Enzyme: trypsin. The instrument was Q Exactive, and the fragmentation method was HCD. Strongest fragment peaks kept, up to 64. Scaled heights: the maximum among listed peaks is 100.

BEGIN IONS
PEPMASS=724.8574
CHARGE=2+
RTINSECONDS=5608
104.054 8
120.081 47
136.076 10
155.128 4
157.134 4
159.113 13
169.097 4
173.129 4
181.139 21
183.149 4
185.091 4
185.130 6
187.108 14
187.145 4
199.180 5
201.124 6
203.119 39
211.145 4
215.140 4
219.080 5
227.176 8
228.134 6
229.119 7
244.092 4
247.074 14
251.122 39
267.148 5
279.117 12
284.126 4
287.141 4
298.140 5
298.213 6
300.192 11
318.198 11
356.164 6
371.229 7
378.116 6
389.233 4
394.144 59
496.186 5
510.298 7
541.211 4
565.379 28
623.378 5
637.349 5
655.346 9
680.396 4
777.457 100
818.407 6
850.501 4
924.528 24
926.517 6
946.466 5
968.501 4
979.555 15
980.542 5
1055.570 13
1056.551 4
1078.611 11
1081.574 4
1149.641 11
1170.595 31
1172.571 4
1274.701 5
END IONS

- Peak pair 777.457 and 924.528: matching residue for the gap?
  The gap amounts to 147.071; the matching residue is phenylalanine (F) at residue mass 147.068.

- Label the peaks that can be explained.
  181.139 y1
565.379 y5
777.457 y7
389.233 y7^2+
924.528 y8
1055.570 y9
1170.595 y10
279.117 b2
394.144 b3
251.122 a2
173.129 int(SL-CO)
199.180 int(LI-CO)
201.124 int(SL)
219.080 int(MD-CO)
227.176 int(LI)
247.074 int(MD)
284.126 int(PDA)
378.116 int(MDM)
104.054 imm. M
120.081 imm. F

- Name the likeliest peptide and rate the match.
  FMDMFPDASLIR(+6.02) (confident, 99%)

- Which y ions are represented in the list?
  y1, y5, y7, y8, y9 and y10.

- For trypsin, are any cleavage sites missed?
  Missed sites: 0.

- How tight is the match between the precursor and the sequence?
  Calc. m/z 724.8540, error +4.6 ppm.

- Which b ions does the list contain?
  b2 and b3.